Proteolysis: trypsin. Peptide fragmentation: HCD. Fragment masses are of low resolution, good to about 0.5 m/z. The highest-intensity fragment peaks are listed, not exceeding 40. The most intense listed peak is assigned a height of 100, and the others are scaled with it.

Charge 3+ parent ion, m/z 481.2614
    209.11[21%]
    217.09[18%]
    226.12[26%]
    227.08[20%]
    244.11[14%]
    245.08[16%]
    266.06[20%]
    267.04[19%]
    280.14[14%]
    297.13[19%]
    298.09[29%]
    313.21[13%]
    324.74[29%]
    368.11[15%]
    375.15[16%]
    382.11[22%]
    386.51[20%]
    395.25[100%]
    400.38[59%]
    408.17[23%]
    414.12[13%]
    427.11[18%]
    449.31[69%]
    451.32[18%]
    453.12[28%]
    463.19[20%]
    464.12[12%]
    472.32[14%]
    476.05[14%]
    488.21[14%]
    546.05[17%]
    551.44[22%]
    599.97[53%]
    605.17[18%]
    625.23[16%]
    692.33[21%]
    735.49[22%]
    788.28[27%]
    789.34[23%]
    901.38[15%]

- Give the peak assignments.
  375.15 -> y3 +VEK; 488.21 -> y4 +L; 625.23 -> y5 +H; 788.28 -> y6 +Y; 901.38 -> y7 +L; 451.32 -> y7^2; 551.44 -> y9^2 +SL; 368.11 -> y9^3; 599.97 -> y10^2 +P; 244.11 -> b2 +EN; 226.12 -> b2-H2O; 313.21 -> a3 or y5^2; 400.38 -> y10^3 or b7-H2O^2

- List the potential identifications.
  {"ENPSLLYHLVEK": "99%"}

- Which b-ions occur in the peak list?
  b2.

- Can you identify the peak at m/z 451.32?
  m/z 451.32 corresponds to y7^2, i.e. the last 7 residues (LYHLVEK), charge 2+.

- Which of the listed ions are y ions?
  y3, y4, y5, y6, y7, y9 and y10.